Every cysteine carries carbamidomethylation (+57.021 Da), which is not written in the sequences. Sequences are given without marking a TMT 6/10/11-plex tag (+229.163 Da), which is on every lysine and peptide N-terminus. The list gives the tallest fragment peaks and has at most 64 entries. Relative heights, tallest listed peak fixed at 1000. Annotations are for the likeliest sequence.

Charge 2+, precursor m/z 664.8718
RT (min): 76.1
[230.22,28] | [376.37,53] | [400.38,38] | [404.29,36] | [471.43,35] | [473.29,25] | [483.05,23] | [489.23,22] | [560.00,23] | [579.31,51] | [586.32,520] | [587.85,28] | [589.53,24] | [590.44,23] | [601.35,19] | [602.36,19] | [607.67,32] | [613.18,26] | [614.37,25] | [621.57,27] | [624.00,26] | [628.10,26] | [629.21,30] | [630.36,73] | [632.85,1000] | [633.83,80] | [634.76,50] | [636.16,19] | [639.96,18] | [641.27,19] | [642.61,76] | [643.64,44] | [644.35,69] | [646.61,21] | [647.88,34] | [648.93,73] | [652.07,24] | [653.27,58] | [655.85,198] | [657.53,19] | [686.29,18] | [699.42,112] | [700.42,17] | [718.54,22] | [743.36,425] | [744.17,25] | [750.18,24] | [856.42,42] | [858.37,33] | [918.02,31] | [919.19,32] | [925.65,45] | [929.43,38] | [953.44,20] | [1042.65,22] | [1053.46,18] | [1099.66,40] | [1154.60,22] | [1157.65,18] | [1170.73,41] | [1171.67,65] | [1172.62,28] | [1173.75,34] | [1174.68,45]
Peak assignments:
* 586.32 = b4
* 743.36 = y6
* 655.85 = prec-H2O^2
* 699.42 = b5
* 630.36 = y5
* 925.65 = b7
* 400.38 = b2
* 929.43 = y8
* 404.29 = y3
* 471.43 = b3
* 858.37 = y7
* 744.17 = y6+i
* 1042.65 = y9
* 1154.60 = b9
* 700.42 = b5+i
Peptide: GLADLPEQTR (prob. 99%)
Mods: only the fixed ones
Theoretical neutral mass: 1327.7299 Da
Intensity explained: 39%
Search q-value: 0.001
Source protein: Uncharacterized protein (PAPYR_13322, A0ABQ8U0H6)
Residues: 675-684
Protein's organism: Paratrimastix pyriformis
Neutral mass: 1327.729 Da
Order not shown by the fragments: P6-E7, Q8-T9

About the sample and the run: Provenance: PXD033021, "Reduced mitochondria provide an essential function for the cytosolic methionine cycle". This sample is of Paratrimastix pyriformis origin. Recorded for this sample: material: cells; tmt channels: differential centrifugation subcellular fractions (LOPIT). The protein sample was treated with trypsin for digestion. Instrument = Orbitrap Fusion; fragmentation = CID. Fragment tolerance: 0.5 m/z.